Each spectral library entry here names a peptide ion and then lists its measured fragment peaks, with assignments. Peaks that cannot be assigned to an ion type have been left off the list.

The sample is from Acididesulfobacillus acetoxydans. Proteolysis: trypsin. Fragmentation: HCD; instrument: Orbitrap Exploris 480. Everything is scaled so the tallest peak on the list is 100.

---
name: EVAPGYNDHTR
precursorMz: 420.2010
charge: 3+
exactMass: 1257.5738
peakList:
  - m_z: 102.055
    ab: 15
    ann: "a1"
  - m_z: 110.072
    ab: 12
    ann: "H immonium"
  - m_z: 136.076
    ab: 14
    ann: "Y immonium"
  - m_z: 175.120
    ab: 29
    ann: "y1"
  - m_z: 201.125
    ab: 54
    ann: "a2"
  - m_z: 207.117
    ab: 5
    ann: "y3^2+"
  - m_z: 211.109
    ab: 11
    ann: "b2-H2O"
  - m_z: 229.120
    ab: 12
    ann: "b2"
  - m_z: 276.169
    ab: 11
    ann: "y2"
  - m_z: 320.484
    ab: 94
    ann: "y8^3+"
  - m_z: 394.175
    ab: 8
    ann: "y6-H2O^2+"
  - m_z: 403.186
    ab: 11
    ann: "y6^2+"
  - m_z: 413.227
    ab: 27
    ann: "y3"
  - m_z: 422.692
    ab: 7
    ann: "y7-H2O^2+"
  - m_z: 423.187
    ab: 7
    ann: "y7-NH3^2+"
  - m_z: 431.695
    ab: 51
    ann: "y7^2+"
  - m_z: 471.218
    ab: 10
    ann: "y8-H2O^2+"
  - m_z: 471.711
    ab: 16
    ann: "y8-NH3^2+"
  - m_z: 480.223
    ab: 100
    ann: "y8^2+"
  - m_z: 515.740
    ab: 14
    ann: "y9^2+"
  - m_z: 528.255
    ab: 13
    ann: "y4"
  - m_z: 642.298
    ab: 34
    ann: "y5"
  - m_z: 805.368
    ab: 18
    ann: "y6"
  - m_z: 845.365
    ab: 5
    ann: "y7-NH3"
  - m_z: 862.384
    ab: 59
    ann: "y7"
Est. probability: 99%

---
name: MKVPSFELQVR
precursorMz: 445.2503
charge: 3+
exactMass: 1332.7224
peakList:
  - m_z: 102.056
    ab: 30
    ann: "E immonium"
  - m_z: 104.053
    ab: 30
    ann: "M immonium"
  - m_z: 120.081
    ab: 72
    ann: "F immonium"
  - m_z: 169.135
    ab: 7
    ann: "internal VP-CO"
  - m_z: 175.120
    ab: 24
    ann: "y1"
  - m_z: 197.130
    ab: 9
    ann: "internal VP"
  - m_z: 260.145
    ab: 12
    ann: "b2"
  - m_z: 274.190
    ab: 20
    ann: "y2"
  - m_z: 359.216
    ab: 15
    ann: "b3"
  - m_z: 385.222
    ab: 14
    ann: "y3-NH3"
  - m_z: 402.247
    ab: 59
    ann: "y3"
  - m_z: 488.268
    ab: 15
    ann: "y8^2+"
  - m_z: 515.334
    ab: 100
    ann: "y4"
  - m_z: 525.291
    ab: 14
    ann: "b5-H2O"
  - m_z: 543.299
    ab: 14
    ann: "b5"
  - m_z: 626.368
    ab: 24
    ann: "y5-H2O"
  - m_z: 644.378
    ab: 50
    ann: "y5"
  - m_z: 690.367
    ab: 9
    ann: "b6"
  - m_z: 791.441
    ab: 15
    ann: "y6"
  - m_z: 819.404
    ab: 8
    ann: "b7"
  - m_z: 878.480
    ab: 14
    ann: "y7"
  - m_z: 975.531
    ab: 8
    ann: "y8"
Est. probability: 99%

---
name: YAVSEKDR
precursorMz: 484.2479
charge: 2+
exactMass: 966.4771
peakList:
  - m_z: 136.076
    ab: 68
    ann: "Y immonium"
  - m_z: 175.120
    ab: 38
    ann: "y1"
  - m_z: 207.114
    ab: 54
    ann: "a2"
  - m_z: 235.108
    ab: 64
    ann: "b2"
  - m_z: 240.136
    ab: 11
    ann: "internal EK-H2O"
  - m_z: 258.145
    ab: 5
    ann: "internal EK"
  - m_z: 317.664
    ab: 15
    ann: "y5^2+"
  - m_z: 367.201
    ab: 37
    ann: "y6^2+"
  - m_z: 402.716
    ab: 33
    ann: "y7^2+"
  - m_z: 418.244
    ab: 6
    ann: "y3"
  - m_z: 547.287
    ab: 15
    ann: "y4"
  - m_z: 634.318
    ab: 100
    ann: "y5"
  - m_z: 733.389
    ab: 71
    ann: "y6"
  - m_z: 804.429
    ab: 36
    ann: "y7"
Est. probability: 99%

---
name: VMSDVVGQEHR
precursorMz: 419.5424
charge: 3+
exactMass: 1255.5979
peakList:
  - m_z: 101.072
    ab: 9
    ann: "Q immonium"
  - m_z: 104.054
    ab: 24
    ann: "M immonium"
  - m_z: 110.072
    ab: 49
    ann: "H immonium"
  - m_z: 112.088
    ab: 11
    ann: "R-NH3 immonium"
  - m_z: 158.094
    ab: 8
    ann: "y1-NH3"
  - m_z: 175.120
    ab: 68
    ann: "y1"
  - m_z: 203.122
    ab: 49
    ann: "a2"
  - m_z: 302.137
    ab: 27
    ann: "internal SDV"
  - m_z: 312.179
    ab: 21
    ann: "y2"
  - m_z: 334.109
    ab: 14
    ann: "internal MSD"
  - m_z: 363.190
    ab: 14
    ann: "y6^2+"
  - m_z: 401.202
    ab: 9
    ann: "internal SDVV"
  - m_z: 569.277
    ab: 9
    ann: "y4"
  - m_z: 626.302
    ab: 100
    ann: "y5"
  - m_z: 725.372
    ab: 68
    ann: "y6"
  - m_z: 824.441
    ab: 14
    ann: "y7"
Est. probability: 99%

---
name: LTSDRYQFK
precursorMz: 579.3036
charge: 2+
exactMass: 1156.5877
peakList:
  - m_z: 120.081
    ab: 34
    ann: "F immonium"
  - m_z: 129.103
    ab: 100
    ann: "y1-H2O"
  - m_z: 130.087
    ab: 46
    ann: "y1-NH3"
  - m_z: 136.076
    ab: 12
    ann: "Y immonium"
  - m_z: 147.113
    ab: 84
    ann: "y1"
  - m_z: 187.145
    ab: 43
    ann: "a2"
  - m_z: 215.139
    ab: 40
    ann: "b2"
  - m_z: 294.182
    ab: 26
    ann: "y2"
  - m_z: 472.238
    ab: 24
    ann: "y7^2+"
  - m_z: 514.247
    ab: 18
    ann: "y8-NH3^2+"
  - m_z: 522.762
    ab: 57
    ann: "y8^2+"
  - m_z: 570.299
    ab: 20
    ann: "parent-H2O^2+"
  - m_z: 736.370
    ab: 13
    ann: "b6"
  - m_z: 864.426
    ab: 63
    ann: "b7"
  - m_z: 926.436
    ab: 17
    ann: "y7-NH3"
  - m_z: 943.470
    ab: 93
    ann: "y7"
  - m_z: 1011.490
    ab: 35
    ann: "b8"
  - m_z: 1027.479
    ab: 21
    ann: "y8-NH3"
  - m_z: 1044.528
    ab: 51
    ann: "y8"
Est. probability: 99%